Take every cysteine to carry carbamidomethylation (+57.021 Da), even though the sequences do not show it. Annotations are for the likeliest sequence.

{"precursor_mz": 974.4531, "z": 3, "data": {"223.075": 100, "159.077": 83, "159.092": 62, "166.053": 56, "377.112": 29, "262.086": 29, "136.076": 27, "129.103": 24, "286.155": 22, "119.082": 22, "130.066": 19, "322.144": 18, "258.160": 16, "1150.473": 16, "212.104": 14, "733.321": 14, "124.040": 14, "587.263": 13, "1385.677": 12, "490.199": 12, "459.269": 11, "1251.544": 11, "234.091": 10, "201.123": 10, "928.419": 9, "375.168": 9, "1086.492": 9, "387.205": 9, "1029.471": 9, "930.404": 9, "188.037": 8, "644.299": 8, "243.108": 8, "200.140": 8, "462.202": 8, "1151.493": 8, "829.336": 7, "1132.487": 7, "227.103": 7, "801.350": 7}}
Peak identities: imm(Y) 136.076, y2-CH4SO 159.077, imm(W) 159.092, y1 166.053, int VT 201.123, int PN 212.104, y2 223.075, int PE 227.103, a2 234.091, int QN 243.108, int VW-CO 258.160, b2 262.086, int VW 286.155, y3 322.144, int PNY 375.168, b3 377.112, int WVT 387.205, a4 462.202, b4 490.199, b10++ 587.263, b6 733.321, y12-CH4SO 1086.492, y12-H2O 1132.487, y12 1150.473, y13 1251.544, b12 1385.677
What it could be:
- TCDIKDPTQNIVWVTPEGGGGPNYVGM(ox) - 0.90
Precursor error: +0.1 ppm; Backbone bonds with an ion: 11 of 26; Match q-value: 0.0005; Organism: Cupriavidus necator; Neutral mass: 2920.337 Da; Residues the ladder does not order: T1-C2, K5-D6, P7-N10, I11-V12, W13-V14, P16-Y24

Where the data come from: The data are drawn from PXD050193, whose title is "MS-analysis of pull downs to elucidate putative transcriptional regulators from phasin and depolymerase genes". Organism(s): Cupriavidus necator H16. Biotinylated promoter DNA on streptavidin magnetic beads pulled down proteins from French-press lysates. Eluates were separated by SDS-PAGE, then in-gel reduced, alkylated and trypsin-digested, and desalted on C18 StageTips. Analysis used a 50 cm C18 nanoLC column on a Q Exactive HF, DDA top10 HCD. Sample details: strain: Re2058/pCB113 (derived from H16); material: promoter pull-down eluate from crude protein extract; medium: mineral salts medium with canola oil and urea; treatment: promoter DNA pull-down. Protein digestion was performed with trypsin. Measured on Q Exactive HF. Note that fragments of known charge are reported as if singly charged.